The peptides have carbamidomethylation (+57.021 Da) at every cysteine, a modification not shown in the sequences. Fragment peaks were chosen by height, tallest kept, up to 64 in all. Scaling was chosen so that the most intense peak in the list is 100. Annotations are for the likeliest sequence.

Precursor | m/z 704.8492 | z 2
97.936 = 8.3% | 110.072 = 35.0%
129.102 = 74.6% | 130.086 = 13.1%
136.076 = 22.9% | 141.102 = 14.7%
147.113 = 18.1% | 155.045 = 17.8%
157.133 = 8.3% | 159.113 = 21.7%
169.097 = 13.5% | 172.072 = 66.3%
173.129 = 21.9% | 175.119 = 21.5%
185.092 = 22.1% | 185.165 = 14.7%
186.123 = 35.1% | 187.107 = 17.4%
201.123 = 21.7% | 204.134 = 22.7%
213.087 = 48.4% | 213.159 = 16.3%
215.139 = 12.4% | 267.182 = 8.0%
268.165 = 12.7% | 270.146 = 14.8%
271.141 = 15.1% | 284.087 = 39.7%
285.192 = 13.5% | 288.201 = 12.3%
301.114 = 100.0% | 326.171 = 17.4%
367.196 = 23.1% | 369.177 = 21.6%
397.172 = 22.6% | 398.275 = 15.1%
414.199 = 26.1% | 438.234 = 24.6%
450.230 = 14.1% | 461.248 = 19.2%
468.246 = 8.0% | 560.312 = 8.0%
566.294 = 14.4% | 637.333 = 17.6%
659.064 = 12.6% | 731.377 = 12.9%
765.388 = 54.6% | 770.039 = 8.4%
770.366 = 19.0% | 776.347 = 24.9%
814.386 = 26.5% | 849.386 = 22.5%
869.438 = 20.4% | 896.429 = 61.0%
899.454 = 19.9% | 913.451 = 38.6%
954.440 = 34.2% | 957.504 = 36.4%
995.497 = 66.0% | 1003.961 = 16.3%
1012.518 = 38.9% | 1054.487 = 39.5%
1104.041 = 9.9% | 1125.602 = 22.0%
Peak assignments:
- 147.113: y1 +K
- 204.134: y2 +G
- 367.196: y3 +Y
- 438.234: y4 +A
- 566.294: y5 +Q
- 637.333: y6 +A
- 765.388: y8 +GA
- 896.429: y9 +M
- 995.497: y10 +V
- 172.072: b2 +GN
- 301.114: b3 +E
- 414.199: b4 +I
- 129.102: y1-H2O
- 130.086: y1-NH3
- 187.107: y2-NH3
- 155.045: b2-NH3
- 284.087: b3-NH3
- 397.172: b4-NH3
- 954.440: b10-NH3
- 185.165: int. IV-CO
- 213.159: int. IV
- 271.141: int. AAQ
- 136.076: immonium Y
ID: GNEIVMGAAQAYGK (near certain)
Chemical formula: C60H97N17O20S | Calculated monoisotopic mass: 1407.6816 Da | Share of listed intensity explained: 49% | Backbone bonds with an ion: 11 of 13 | Source protein: Mitochondrial enolase superfamily member 1 (NEMVEDRAFT_v1g157829, A7RF96) | Species: Nematostella vectensis | Neutral mass: 1407.684 Da | Order taken from the database: G1-N2, G7-A8
Apparently also in the isolation window: GKVIVVAYANYGR/2 at m/z 705.40, with y1 175.119, b2 186.123, b3 285.192, b4 398.275, y7 814.386, y8 913.451, y9 1012.518, y10 1125.602

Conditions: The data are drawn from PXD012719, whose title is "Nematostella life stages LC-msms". The specimen is from Nematostella vectensis. The digest was prepared with trypsin. Fragment spectra were generated by HCD and measured on Q Exactive.